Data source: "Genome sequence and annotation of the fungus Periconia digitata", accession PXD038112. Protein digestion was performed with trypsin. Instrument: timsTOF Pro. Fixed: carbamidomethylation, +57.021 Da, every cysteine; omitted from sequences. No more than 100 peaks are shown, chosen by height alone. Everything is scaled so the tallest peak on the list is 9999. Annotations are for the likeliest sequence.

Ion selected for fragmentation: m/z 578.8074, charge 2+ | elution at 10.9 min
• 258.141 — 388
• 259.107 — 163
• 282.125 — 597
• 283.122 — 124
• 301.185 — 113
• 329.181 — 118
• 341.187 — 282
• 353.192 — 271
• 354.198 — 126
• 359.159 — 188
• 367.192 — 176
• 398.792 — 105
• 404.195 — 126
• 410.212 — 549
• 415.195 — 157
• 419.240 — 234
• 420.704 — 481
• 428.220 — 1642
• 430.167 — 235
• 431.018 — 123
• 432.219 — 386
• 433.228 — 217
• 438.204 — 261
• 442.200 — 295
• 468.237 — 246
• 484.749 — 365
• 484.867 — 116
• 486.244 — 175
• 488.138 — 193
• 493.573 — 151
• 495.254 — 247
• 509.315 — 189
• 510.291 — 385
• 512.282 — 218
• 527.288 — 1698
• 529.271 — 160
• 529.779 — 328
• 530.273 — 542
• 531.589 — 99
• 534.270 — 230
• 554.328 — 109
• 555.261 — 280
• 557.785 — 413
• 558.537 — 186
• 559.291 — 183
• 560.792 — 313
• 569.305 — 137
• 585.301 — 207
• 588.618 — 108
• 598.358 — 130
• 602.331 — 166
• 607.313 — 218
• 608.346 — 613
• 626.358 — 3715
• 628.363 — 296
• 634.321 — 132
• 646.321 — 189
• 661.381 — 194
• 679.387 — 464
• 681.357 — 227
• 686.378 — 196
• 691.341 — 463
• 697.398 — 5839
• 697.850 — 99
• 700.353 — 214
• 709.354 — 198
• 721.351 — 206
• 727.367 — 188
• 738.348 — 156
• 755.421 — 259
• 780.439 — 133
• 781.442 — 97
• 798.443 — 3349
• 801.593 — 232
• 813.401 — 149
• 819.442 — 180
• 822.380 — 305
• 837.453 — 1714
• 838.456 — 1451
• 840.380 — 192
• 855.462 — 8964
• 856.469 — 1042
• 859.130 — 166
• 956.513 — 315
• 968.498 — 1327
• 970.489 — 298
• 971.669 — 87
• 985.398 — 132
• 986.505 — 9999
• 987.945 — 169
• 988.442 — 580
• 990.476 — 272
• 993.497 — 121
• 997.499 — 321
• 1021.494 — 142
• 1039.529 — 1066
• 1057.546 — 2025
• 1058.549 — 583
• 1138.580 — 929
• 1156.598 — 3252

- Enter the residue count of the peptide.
  Length: 12 residues.

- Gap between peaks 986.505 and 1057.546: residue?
  The gap comes to 71.041. The residue that fits is alanine (A), residue mass 71.037.

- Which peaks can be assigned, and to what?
  341.187 = y3 +GHK, 428.220 = y4 +S, 527.288 = y5 +V, 626.358 = y6 +V, 697.398 = y7 +A, 798.443 = y8 +T, 855.462 = y9 +G, 986.505 = y10 +M, 1057.546 = y11 +A, 529.271 = y11 2+, 410.212 = y4-H2O, 608.346 = y6-H2O, 679.387 = y7-H2O, 780.439 = y8-H2O, 837.453 = y9-H2O, 419.240 = y9-H2O 2+, 968.498 = y10-H2O, 484.749 = y10-H2O 2+, 1039.529 = y11-H2O, 442.200 = b5-H2O, 329.181 = int GTAV, 781.442 = y8-H2O isotope, 838.456 = y9-H2O isotope, 856.469 = y9 isotope, 1058.549 = y11 isotope

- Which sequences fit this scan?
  {"VAMGTAVVSGHK": 0.99}

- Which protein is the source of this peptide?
  Cytidine deaminase (PDIGIT_LOCUS5127, A0A9W4U9E8), residues 90 to 101.

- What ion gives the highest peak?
  m/z 986.505 is labelled y10, which refers to the last 10 residues (MGTAVVSGHK), charge 1+.

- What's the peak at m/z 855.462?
  Ion y9 is the peak at m/z 855.462: the last 9 residues (GTAVVSGHK), charge 1+.

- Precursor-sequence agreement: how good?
  Against the calculated m/z of 578.8108, the error is -5.9 ppm.